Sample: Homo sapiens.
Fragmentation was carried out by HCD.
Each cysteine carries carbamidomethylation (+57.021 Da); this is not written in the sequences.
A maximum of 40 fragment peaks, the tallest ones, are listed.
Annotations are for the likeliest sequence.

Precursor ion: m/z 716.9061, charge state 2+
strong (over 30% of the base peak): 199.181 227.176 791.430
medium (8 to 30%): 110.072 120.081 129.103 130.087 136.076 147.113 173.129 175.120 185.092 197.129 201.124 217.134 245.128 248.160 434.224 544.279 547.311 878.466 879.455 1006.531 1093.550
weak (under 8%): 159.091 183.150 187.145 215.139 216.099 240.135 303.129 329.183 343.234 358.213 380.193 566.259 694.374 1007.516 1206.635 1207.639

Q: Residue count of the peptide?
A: The peptide is 14 residues long.

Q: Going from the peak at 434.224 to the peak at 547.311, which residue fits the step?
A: The peaks are 113.087 apart, matching leucine or isoleucine (L/I) with residue mass 113.084.

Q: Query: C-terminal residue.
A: Residue: lysine (K).

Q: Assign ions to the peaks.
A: 147.113 -> y1+ +K | 248.160 -> y2+ +T | 434.224 -> y4+ +GE | 547.311 -> y5+ +L | 694.374 -> y6+ +F | 791.430 -> y7+ +P | 878.466 -> y8+ +S | 1093.550 -> y11+ +SGA | 1206.635 -> y12+ +L | 227.176 -> b2+ +IL | 129.103 -> y1-H2O+ | 130.087 -> y1-NH3+ | 199.181 -> a2+ | 173.129 -> int. LS-CO | 185.092 -> int. SP | 201.124 -> int. LS | 216.099 -> int. SGA | 217.134 -> int. PF-CO | 245.128 -> int. PF | 303.129 -> int. SGAS | 329.183 -> int. LSGA | 358.213 -> int. PFL | 544.279 -> int. PFLGE | 120.081 -> imm(F) | 1207.639 -> y12+ 13C

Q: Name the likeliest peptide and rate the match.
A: ILLSGASPFLGETK - high

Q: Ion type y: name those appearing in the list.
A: y1, y2, y4, y5, y6, y7, y8, y11 and y12.

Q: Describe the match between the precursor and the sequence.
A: With a calculated m/z of 716.9059, the error comes to +0.2 ppm.

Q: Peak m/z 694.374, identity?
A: It is y6+ at m/z 694.374: the last 6 residues (FLGETK), charge 1+.